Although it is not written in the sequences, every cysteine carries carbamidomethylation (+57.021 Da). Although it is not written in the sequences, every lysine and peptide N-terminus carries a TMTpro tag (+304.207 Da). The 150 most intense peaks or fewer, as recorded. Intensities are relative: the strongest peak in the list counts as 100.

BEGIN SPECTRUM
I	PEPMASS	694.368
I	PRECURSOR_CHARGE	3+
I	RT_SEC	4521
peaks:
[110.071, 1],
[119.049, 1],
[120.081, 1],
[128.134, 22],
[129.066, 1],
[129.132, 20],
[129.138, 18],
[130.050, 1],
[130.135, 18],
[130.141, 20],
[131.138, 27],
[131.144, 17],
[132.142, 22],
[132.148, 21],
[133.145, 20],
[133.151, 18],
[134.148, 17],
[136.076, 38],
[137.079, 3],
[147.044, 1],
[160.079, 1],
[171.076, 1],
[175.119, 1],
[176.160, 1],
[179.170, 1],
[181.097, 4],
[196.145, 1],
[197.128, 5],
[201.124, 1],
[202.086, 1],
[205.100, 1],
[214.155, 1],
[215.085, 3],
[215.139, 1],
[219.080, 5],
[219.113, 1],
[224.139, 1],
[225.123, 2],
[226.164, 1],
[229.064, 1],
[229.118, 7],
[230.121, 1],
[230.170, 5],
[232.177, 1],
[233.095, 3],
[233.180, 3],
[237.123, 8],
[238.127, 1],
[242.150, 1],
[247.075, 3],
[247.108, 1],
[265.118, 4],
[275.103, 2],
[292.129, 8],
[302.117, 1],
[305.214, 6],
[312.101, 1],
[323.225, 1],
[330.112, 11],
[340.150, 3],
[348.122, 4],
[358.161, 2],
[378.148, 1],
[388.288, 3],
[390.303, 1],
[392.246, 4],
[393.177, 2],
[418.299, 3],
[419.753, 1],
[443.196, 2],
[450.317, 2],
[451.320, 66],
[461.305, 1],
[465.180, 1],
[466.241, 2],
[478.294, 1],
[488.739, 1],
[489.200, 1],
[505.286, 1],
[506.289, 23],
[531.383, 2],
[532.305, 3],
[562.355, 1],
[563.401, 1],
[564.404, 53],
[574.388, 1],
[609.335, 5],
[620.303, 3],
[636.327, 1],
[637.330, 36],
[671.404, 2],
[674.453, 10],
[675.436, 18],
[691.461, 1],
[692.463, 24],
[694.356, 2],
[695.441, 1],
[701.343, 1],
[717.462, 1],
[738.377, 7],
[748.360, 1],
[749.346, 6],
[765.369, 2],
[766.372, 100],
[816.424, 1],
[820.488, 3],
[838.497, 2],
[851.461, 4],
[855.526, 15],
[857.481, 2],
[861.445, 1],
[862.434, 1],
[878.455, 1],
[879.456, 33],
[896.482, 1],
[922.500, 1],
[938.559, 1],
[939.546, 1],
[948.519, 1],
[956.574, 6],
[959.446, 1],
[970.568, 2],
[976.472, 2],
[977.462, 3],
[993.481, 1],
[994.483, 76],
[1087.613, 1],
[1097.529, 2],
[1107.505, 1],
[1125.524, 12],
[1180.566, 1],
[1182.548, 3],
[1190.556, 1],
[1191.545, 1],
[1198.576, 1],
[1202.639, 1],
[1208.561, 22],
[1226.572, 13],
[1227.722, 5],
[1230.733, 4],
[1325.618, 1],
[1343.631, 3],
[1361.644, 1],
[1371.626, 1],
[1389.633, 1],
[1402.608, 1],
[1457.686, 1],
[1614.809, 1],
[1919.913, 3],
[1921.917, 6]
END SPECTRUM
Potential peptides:
* SNMEIDMTYQLK (prob. 99%)
Matched intensity: 89% | Bonds covered: 11 of 11 | Observed mass: 2080.082 Da | Order not shown by the fragments: none
Marked peaks: 451.320 = y1+; 226.164 = y1++; 564.404 = y2+; 692.463 = y3+; 855.526 = y4+; 956.574 = y5+; 1087.613 = y6+; 1202.639 = y7+; 392.246 = b1+; 506.289 = b2+; 637.330 = b3+; 766.372 = b4+; 879.456 = b5+; 994.483 = b6+; 1125.524 = b7+; 1226.572 = b8+; 1389.633 = b9+; 674.453 = y3-H2O+; 675.436 = y3-NH3+; 838.497 = y4-NH3+; 419.753 = y4-NH3++; 938.559 = y5-H2O+; 939.546 = y5-NH3+; 620.303 = b3-NH3+; 748.360 = b4-H2O+; 749.346 = b4-NH3+; 861.445 = b5-H2O+; 862.434 = b5-NH3+; 976.472 = b6-H2O+; 977.462 = b6-NH3+; 1107.505 = b7-H2O+; 1208.561 = b8-H2O+; 1371.626 = b9-H2O+; 478.294 = a2+; 609.335 = a3+; 738.377 = a4+; 851.461 = a5+; 1097.529 = a7+; 1198.576 = a8+; 1361.644 = a9+; 201.124 = ID-CO internal; 205.100 = MT-CO internal; 214.155 = QL-CO internal; 215.085 = MT-H2O internal; 219.080 = DM-CO internal; 229.118 = ID internal; 233.095 = MT internal; 237.123 = TY-CO internal; 242.150 = QL internal; 247.075 = DM internal; 247.108 = TY-H2O internal; 265.118 = TY internal; 292.129 = YQ internal; 330.112 = DMT-H2O internal; 340.150 = EID-H2O internal; 348.122 = DMT internal; 358.161 = EID internal; 393.177 = TYQ internal; 489.200 = MEID internal; 136.076 = immonium Y; 305.214 = cleaved tag; 128.134 = reporter; 129.132 = reporter; 129.138 = reporter; 130.135 = reporter; 130.141 = reporter; 131.138 = reporter; 131.144 = reporter; 132.142 = reporter; 132.148 = reporter; 133.145 = reporter; 133.151 = reporter; 134.148 = reporter; 137.079 = immonium Y M+1; 230.121 = ID internal M+1; 238.127 = TY-CO internal M+1

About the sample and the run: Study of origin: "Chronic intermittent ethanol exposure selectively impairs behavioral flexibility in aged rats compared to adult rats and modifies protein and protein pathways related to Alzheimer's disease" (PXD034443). Taxonomy: Rattus norvegicus. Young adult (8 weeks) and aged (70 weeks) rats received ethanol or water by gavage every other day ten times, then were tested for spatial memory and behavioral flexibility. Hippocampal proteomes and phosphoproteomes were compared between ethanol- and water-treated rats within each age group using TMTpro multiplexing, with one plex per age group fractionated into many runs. Sample details: material: hippocampus; time: aged (70 weeks old at start); tmt mix: ethanol gavage and water gavage rats; fraction: 2. Proteins were proteolysed with trypsin. The instrument in this experiment was Q Exactive HF.